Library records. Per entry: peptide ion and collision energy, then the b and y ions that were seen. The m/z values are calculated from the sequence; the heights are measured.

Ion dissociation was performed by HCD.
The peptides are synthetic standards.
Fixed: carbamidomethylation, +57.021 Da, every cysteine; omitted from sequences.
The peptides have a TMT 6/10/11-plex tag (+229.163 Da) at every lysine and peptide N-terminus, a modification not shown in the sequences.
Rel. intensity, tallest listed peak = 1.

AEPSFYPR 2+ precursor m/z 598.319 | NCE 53
175.119/0.440 y1
272.172/0.330 y2
301.207/0.700 b1
430.250/1.000 b2
435.235/0.040 y3
527.303/0.180 b3
582.303/0.030 y4
614.335/0.290 b4
669.336/0.020 y5
761.403/0.020 b5
766.388/0.080 y6

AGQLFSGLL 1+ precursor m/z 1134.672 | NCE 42
301.207/0.300 b1
358.229/0.470 b2
486.287/1.000 b3
599.371/0.230 b4
746.440/0.070 b5
833.472/0.040 b6
890.493/0.020 b7

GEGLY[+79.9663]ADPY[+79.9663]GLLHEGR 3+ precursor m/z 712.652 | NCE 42
175.119/0.220 y1
232.140/0.490 y2
249.625/0.160 y4^2
287.192/0.130 b1
306.167/0.030 y5^2
361.183/0.350 y3
391.219/0.030 y7^2
416.234/0.320 b2
473.256/0.520 b3
498.242/0.540 y4
512.734/0.040 y8^2
561.261/0.320 y9^2
586.340/1.000 b4
611.326/0.360 y5
724.410/0.080 y6
781.432/0.470 y7
829.369/0.330 b5
900.407/0.100 b6
1015.434/0.410 b7
1024.461/0.150 y8
1121.514/0.120 y9

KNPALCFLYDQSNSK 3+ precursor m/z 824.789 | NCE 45
294.218/0.090 b1^2
351.239/0.600 b2^2
376.276/0.260 y1
399.766/0.290 b3^2
435.284/1.000 b4^2
463.308/0.230 y2
491.826/0.460 b5^2
571.841/0.350 b6^2
577.351/0.140 y3
587.428/0.220 b1
645.376/0.050 b7^2
664.383/0.200 y4
701.471/0.320 b2
792.441/0.090 y5
798.524/0.080 b3
869.561/0.180 b4
907.468/0.100 y6
982.645/0.100 b5
1070.532/0.060 y7
1142.676/0.040 b6
1183.616/0.020 y8
1289.744/0.010 b7

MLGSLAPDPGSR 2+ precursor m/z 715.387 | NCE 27
361.211/0.030 b1
416.225/1.000 y4
474.295/0.030 b2
618.348/0.010 b4
731.432/0.040 b5
802.469/0.070 b6
956.480/0.010 y10
1014.549/0.440 b8

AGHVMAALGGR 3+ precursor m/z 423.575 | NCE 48
175.119/0.130 y1
232.140/0.020 y2
248.147/0.150 b3^2
289.162/0.090 y3
297.682/0.030 b4^2
301.207/0.390 b1
358.229/1.000 b2
402.246/0.060 y4
473.283/0.060 y5
495.288/0.420 b3
544.320/0.080 y6
594.356/0.010 b4
675.361/0.040 y7

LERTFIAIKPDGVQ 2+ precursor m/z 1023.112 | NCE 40
147.076/0.230 y1
343.254/0.340 b1
472.297/0.250 b2
515.246/0.220 y5
628.398/0.240 b3
765.992/0.590 b9^2
872.032/1.000 b11^2
876.514/0.120 b5
900.543/0.250 b12^2
989.598/0.120 b6
1060.635/0.300 b7
1173.719/0.230 b8

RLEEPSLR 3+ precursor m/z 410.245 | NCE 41
175.119/0.940 y1
193.639/0.270 b1^2
236.648/0.110 y4^2
250.181/0.040 b2^2
288.203/0.130 y2
314.703/0.430 b3^2
375.235/0.440 y3
379.224/0.420 b4^2
386.271/0.060 b1
427.750/0.250 b5^2
471.266/0.160 b6^2
472.288/1.000 y4
499.355/0.010 b2
601.330/0.150 y5
628.398/0.070 b3
730.373/0.070 y6
757.441/0.070 b4
843.457/0.090 y7
941.525/0.020 b6

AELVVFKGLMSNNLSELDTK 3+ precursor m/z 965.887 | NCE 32
301.207/0.125 b1
376.276/0.312 y1
430.250/0.250 b2
477.323/1.000 y2
543.334/0.250 b3
592.350/0.250 y3
623.402/0.375 b7^2
642.402/0.312 b4
651.913/0.188 b8^2
705.434/0.250 y4
708.455/0.500 b9^2
741.471/0.250 b5
773.975/0.500 b10^2
817.491/0.250 b11^2
834.477/0.188 y5
874.513/0.250 b12^2
888.539/0.125 b6
921.509/0.500 y6
931.534/0.625 b13^2
988.076/0.562 b14^2
1004.561/0.125 y14^2
1031.592/0.250 b15^2
1034.593/0.125 y7
1078.095/0.250 y15^2
1096.114/0.312 b16^2
1127.630/0.312 y16^2
1148.636/0.125 y8
1152.656/0.188 b17^2
1177.164/0.250 y17^2
1210.169/0.938 b18^2
1233.706/0.188 y18^2
1260.693/0.062 b19^2
1262.679/0.125 y9
1298.227/0.188 y19^2
1349.711/0.250 y10
1480.751/0.125 y11
1650.857/0.125 y13

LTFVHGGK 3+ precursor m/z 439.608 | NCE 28
314.192/0.730 y4^2
343.254/0.030 b1
363.727/0.030 y5^2
376.276/0.030 y1
414.252/0.230 b5^2
433.297/0.180 y2
442.763/0.090 b6^2
444.302/0.090 b2
471.274/0.010 b7^2
487.785/0.010 y7^2
490.319/1.000 y3
591.370/0.350 b3
627.378/0.120 y4
690.439/0.520 b4

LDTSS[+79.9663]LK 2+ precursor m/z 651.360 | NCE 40
343.254/0.370 b1
376.276/0.910 y1
458.281/1.000 b2
489.360/0.310 y2
559.329/0.260 b3
646.361/0.120 b4